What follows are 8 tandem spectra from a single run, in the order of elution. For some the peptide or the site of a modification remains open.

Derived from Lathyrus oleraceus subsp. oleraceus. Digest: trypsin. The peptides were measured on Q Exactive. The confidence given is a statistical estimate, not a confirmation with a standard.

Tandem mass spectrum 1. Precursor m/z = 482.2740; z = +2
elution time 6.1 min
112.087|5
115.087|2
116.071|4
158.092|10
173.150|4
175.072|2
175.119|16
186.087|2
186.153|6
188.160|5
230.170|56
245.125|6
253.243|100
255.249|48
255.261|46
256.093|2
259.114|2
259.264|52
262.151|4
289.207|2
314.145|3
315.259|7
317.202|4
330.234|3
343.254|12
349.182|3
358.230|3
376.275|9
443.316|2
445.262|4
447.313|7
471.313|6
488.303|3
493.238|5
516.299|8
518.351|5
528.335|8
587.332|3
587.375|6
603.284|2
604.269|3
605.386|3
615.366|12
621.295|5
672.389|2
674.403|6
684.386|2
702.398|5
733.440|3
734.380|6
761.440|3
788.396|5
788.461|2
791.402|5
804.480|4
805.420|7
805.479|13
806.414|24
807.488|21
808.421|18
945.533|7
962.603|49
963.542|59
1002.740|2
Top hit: [+229.1629]-LQGSSSR
Chance of being right: 90%
PTMs: a TMT 6/10/11-plex tag on the N-terminus
Labelled peaks: 112.087 R-NH3 immonium, 158.092 y1-NH3, 175.119 y1, 230.170 intact tag, 245.125 y2-NH3, 262.151 y2, 315.259 a1, 343.254 b1, 349.182 y3, 443.316 a2, 471.313 b2, 493.238 y5, 528.335 b3, 587.375 a4, 603.284 y6-H2O, 604.269 y6-NH3, 615.366 b4, 621.295 y6, 674.403 a5, 684.386 b5-H2O, 702.398 b5, 963.542 p

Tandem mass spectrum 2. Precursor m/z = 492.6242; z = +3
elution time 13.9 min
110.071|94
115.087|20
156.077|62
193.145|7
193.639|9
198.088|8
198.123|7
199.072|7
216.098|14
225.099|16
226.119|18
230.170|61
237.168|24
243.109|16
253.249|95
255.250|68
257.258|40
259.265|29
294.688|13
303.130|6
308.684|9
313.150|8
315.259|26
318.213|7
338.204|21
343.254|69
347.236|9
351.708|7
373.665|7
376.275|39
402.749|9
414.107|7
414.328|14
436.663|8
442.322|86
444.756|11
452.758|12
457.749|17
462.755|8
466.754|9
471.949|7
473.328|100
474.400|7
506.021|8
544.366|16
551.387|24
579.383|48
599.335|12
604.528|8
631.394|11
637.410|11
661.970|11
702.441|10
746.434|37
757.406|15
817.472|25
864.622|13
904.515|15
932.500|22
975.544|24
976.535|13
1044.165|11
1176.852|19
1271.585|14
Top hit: [+229.1629]-RTESAASAPK[+229.1629]
Chance of being right: 99%
PTMs: a TMT 6/10/11-plex tag on the N-terminus and a TMT 6/10/11-plex tag on K10
Labelled peaks: 193.639 b1²⁺, 230.170 intact tag, 237.168 y2²⁺, 308.684 b3²⁺, 376.275 y1, 457.749 b7-H2O²⁺, 466.754 b7²⁺, 473.328 y2, 544.366 y3, 599.335 b3-NH3, 631.394 y4, 702.441 y5, 757.406 b5-NH3, 932.500 b7

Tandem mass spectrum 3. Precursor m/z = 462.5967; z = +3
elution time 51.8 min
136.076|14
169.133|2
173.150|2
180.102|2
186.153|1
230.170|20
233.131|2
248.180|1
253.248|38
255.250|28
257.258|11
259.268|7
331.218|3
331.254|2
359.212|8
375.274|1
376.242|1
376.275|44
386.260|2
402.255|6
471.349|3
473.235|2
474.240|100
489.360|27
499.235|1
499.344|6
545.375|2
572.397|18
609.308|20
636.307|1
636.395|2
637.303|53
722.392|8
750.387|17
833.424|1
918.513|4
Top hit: [+229.1629]-EDYLM[+15.9949]IK[+229.1629]
Chance of being right: 99%
PTMs: a TMT 6/10/11-plex tag on the N-terminus, oxidation on M5 and a TMT 6/10/11-plex tag on K7
Labelled peaks: 136.076 Y immonium, 230.170 intact tag, 331.218 a1, 359.212 b1, 376.275 y1, 471.349 y2-H2O, 474.240 b2, 489.360 y2, 572.397 y3-CH4SO, 609.308 a3, 636.395 y3, 637.303 b3, 722.392 a4, 750.387 b4, 833.424 b5-CH4SO

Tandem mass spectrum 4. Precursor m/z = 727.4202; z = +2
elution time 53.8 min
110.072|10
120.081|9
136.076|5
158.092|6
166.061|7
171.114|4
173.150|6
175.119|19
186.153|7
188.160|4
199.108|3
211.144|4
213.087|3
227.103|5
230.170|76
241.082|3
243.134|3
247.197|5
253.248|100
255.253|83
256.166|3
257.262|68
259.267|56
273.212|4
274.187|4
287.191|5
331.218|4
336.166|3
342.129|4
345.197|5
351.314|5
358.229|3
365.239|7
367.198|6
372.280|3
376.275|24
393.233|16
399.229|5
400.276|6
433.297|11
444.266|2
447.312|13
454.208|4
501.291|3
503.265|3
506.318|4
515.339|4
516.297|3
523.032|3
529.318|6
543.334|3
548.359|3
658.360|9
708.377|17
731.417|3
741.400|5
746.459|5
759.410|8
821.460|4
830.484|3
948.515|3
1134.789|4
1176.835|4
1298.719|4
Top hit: [+229.1629]-YLSDLAEGK[+229.1629]
Chance of being right: 90%
PTMs: a TMT 6/10/11-plex tag on the N-terminus and a TMT 6/10/11-plex tag on K9
Labelled peaks: 136.076 Y immonium, 230.170 intact tag, 365.239 a1, 376.275 y1, 393.233 b1, 433.297 y2, 506.318 b2, 708.377 b4, 746.459 y5, 821.460 b5, 948.515 y7

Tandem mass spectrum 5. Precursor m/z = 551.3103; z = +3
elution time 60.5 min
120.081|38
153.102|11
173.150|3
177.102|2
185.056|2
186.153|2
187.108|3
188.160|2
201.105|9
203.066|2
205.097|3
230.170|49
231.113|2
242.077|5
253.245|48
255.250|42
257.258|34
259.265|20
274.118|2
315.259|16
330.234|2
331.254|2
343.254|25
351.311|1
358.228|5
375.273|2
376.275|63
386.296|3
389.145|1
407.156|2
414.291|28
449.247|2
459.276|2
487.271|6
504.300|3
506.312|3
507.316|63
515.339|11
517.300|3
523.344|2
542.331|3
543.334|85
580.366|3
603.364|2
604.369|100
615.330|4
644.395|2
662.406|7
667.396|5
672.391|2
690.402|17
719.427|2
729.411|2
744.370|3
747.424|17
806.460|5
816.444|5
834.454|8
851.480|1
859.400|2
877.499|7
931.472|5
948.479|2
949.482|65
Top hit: [+229.1629]-IAEFGSDVPMK[+229.1629]
Chance of being right: 99%
PTMs: a TMT 6/10/11-plex tag on the N-terminus and a TMT 6/10/11-plex tag on K11
Labelled peaks: 120.081 F immonium, 177.102 internal-FG-CO, 185.056 internal-SD-H2O, 203.066 internal-SD, 205.097 internal-FG, 230.170 intact tag, 315.259 a1, 343.254 b1, 376.275 y1, 386.296 a2, 407.156 internal-FGSD, 414.291 b2, 507.316 y2, 515.339 a3, 543.334 b3, 604.369 y3, 662.406 a4, 672.391 b4-H2O, 690.402 b4, 719.427 a5, 729.411 b5-H2O, 747.424 b5, 806.460 a6, 816.444 b6-H2O, 834.454 b6, 931.472 b7-H2O, 949.482 b7

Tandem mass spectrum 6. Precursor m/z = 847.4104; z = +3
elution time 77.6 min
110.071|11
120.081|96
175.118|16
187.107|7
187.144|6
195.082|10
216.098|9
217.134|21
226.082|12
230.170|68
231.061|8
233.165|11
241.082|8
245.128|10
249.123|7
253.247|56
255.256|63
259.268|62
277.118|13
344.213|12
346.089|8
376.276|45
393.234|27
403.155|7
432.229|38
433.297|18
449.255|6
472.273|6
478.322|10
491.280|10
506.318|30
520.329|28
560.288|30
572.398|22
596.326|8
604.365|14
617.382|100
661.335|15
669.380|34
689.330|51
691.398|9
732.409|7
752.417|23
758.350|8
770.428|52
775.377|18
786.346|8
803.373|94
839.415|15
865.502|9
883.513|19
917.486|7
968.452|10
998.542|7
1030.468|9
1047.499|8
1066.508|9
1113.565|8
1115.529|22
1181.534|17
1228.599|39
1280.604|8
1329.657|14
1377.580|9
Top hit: [+229.1629]-YIYTIDDDC[+45.9877]FVANDPSGK[+229.1629]
Chance of being right: 90%
Labelled peaks: 120.081 F immonium, 230.170 intact tag, 346.089 internal-DDD, 376.276 y1, 393.234 b1, 433.297 y2, 478.322 a2, 506.318 b2, 520.329 y3, 617.382 y4, 669.380 b3, 732.409 y5, 752.417 b4-H2O, 770.428 b4, 865.502 b5-H2O, 883.513 b5, 917.486 y7, 998.542 b6, 1113.565 b7, 1228.599 b8, 1377.580 b9

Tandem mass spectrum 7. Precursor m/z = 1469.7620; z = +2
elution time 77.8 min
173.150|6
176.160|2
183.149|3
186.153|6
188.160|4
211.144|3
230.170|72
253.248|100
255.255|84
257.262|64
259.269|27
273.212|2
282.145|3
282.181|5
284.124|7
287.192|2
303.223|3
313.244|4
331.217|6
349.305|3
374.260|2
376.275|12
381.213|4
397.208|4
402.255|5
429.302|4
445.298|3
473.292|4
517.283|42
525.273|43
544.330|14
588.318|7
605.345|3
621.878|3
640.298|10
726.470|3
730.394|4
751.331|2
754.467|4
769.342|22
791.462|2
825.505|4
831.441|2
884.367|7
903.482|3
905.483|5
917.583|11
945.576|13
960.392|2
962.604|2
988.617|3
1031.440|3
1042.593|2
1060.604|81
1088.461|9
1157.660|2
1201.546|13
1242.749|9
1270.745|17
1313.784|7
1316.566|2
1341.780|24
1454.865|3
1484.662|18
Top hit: [+229.1629]-TADAK[+229.1629]DPLAIPADLGFDEDC[+45.9877]K[+229.1629]
Chance of being right: 90%
Labelled peaks: 183.149 internal-PL-CO, 211.144 internal-PL, 230.170 intact tag, 282.181 internal-PLA, 284.124 internal-PAD, 303.223 a1, 331.217 b1, 374.260 a2, 376.275 y1, 397.208 internal-DPLA, 402.255 b2, 429.302 internal-AK[+229.1629], 445.298 internal-K[+229.1629]D-CO, 473.292 internal-K[+229.1629]D, 517.283 b3, 525.273 y2, 544.330 internal-DAK[+229.1629], 588.318 b4, 640.298 y3, 751.331 y4-H2O, 769.342 y4, 884.367 y5, 917.583 a5, 945.576 b5, 1031.440 y6, 1042.593 b6-H2O, 1060.604 b6, 1088.461 y7, 1157.660 b7, 1201.546 y8, 1242.749 a8, 1270.745 b8, 1313.784 a9, 1316.566 y9, 1341.780 b9, 1454.865 b10, 1484.662 y11

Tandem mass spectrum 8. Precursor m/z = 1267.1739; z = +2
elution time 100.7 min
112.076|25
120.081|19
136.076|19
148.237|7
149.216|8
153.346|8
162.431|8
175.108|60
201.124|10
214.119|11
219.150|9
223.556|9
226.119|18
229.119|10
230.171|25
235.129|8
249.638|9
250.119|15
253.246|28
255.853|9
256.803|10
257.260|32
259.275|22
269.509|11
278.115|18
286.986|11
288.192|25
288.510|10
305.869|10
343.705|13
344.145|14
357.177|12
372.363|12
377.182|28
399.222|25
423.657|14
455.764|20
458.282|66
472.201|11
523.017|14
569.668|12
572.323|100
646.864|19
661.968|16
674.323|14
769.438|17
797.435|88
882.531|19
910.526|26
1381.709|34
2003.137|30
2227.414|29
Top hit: no reliable match